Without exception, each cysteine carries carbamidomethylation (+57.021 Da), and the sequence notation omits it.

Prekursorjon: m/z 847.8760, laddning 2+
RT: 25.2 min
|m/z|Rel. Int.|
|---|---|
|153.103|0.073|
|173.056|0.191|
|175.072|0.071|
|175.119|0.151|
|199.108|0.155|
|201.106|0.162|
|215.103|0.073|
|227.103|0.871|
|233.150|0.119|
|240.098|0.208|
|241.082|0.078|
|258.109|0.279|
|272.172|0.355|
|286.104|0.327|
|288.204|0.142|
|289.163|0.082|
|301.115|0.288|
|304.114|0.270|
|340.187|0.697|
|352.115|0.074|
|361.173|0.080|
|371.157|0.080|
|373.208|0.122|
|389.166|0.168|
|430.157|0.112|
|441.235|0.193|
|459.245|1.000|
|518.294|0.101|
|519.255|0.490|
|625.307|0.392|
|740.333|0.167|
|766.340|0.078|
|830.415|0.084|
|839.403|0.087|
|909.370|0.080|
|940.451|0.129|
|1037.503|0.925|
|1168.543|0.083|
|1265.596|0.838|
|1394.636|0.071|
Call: (+43.01)-EQEPMPTVDSHEPR (prob. 0.99)
Modifications: carbamylation on the N-terminus | Calculated mass: 1693.7366 Da | Mass error: +0.5 ppm | Explained intensity: 59% | Cleavages seen: 11 of 13 | Protein match: Jupiter microtubule associated homolog 2 (JPT2, Q9H910) | Species: Homo sapiens | Residues whose order the peaks leave open: S10-E12
Fragment matches: b1+ = 173.056 | y1+ = 175.119 | internal PT = 199.108 | internal VD = 215.103 | internal EP = 227.103 | internal QE-H2O = 240.098 | internal QE = 258.109 | y2+ = 272.172 | b2+ = 301.115 | b3+ = 430.157 | y9++ = 519.255 | y5+ = 625.307 | y6+ = 740.333 | y7+ = 839.403 | y8+ = 940.451 | y9+ = 1037.503 | y10+ = 1168.543 | y11+ = 1265.596 | y12+ = 1394.636

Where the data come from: In terms of species, the sample is from Homo sapiens. Experimental condition: clinical group: histologically normal; time: adult; material: monocytes; extract: basic reversed-phase peptide fractionation; method: basic reversed-phase fractionation, LTQ Orbitrap Elite; fraction: 08. The digest was prepared with trypsin. Method used for fragmentation: HCD.